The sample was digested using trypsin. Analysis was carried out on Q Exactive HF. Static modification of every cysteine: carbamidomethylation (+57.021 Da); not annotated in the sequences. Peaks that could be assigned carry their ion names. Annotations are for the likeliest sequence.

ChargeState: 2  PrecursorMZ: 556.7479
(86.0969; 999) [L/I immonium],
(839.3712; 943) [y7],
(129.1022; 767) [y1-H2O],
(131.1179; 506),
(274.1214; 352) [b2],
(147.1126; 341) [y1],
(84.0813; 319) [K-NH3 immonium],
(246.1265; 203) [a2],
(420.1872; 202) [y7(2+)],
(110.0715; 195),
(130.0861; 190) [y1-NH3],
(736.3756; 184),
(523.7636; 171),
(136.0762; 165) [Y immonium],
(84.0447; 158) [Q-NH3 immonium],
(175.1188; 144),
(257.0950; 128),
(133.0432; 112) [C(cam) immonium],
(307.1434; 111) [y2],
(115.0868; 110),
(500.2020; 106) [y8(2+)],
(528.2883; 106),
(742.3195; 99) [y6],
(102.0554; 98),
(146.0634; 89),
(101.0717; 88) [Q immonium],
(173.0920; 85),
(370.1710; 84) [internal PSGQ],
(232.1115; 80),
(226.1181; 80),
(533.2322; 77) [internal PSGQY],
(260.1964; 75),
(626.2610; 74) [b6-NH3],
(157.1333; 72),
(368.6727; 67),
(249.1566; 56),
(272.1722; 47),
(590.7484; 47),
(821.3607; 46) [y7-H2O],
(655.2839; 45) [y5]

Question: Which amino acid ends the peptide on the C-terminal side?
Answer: Lysine, symbol K.

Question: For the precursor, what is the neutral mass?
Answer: 1111.481 Da, where the mass equals 2 times (m/z − 1.00728).

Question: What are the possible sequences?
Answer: {"ICPSGQYCK": "high"}

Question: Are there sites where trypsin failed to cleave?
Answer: No site was missed.

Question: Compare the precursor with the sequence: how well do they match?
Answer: theoretical_mz=556.7468; error=+2.0 ppm.

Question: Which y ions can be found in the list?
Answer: y1, y2, y5, y6, y7 and y8.

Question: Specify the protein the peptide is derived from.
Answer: Uncharacterized protein (A0A7M7QII3), residues 116 to 124 (not unique: other genes encoding it, 3).